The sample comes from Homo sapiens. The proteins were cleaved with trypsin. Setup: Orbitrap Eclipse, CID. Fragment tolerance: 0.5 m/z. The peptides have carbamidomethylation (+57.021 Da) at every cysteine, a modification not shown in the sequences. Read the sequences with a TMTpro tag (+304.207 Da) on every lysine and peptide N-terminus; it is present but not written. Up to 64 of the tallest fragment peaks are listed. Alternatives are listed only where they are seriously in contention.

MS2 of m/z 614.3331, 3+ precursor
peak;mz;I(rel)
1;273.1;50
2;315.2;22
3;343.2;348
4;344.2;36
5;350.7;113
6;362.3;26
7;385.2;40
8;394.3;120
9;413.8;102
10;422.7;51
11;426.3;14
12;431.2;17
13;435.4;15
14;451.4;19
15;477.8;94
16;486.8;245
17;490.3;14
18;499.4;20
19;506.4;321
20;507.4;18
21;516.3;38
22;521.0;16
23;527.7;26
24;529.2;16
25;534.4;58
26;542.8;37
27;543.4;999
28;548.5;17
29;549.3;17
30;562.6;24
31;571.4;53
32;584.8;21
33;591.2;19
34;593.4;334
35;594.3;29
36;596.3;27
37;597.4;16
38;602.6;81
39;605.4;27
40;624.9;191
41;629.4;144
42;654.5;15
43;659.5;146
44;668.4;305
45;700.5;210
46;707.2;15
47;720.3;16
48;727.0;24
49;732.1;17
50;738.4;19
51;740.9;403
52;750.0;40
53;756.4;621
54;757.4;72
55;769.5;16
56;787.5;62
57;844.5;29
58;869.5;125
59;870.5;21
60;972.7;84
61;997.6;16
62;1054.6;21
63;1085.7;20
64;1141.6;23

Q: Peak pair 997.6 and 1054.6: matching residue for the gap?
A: Delta = 57.0; match: glycine (G) (residue mass 57.0).

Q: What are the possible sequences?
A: GPGLASGQLYSYPAR
Chance of being right: 0.99

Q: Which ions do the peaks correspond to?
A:
343.2: y3
350.7: b5++
362.3: b1
394.3: b6++
413.8: b7-H2O++
422.7: b7++
477.8: b8-H2O++
486.8: b8++
499.4: y8++
506.4: y4
507.4: y4 isotope
516.3: b3
534.4: b9-H2O++
543.4: b9++
571.4: y10++
593.4: y5
594.3: y5 isotope
624.9: b10++
629.4: b4
659.5: b11-H2O++
668.4: b11++
700.5: b5
740.9: y14++ or b12-H2O++
750.0: b12++
756.4: y6
757.4: y6 isotope
787.5: b6
844.5: b7
869.5: y7
870.5: y7 isotope
972.7: b8
997.6: y8
1054.6: y9
1085.7: b9
1141.6: y10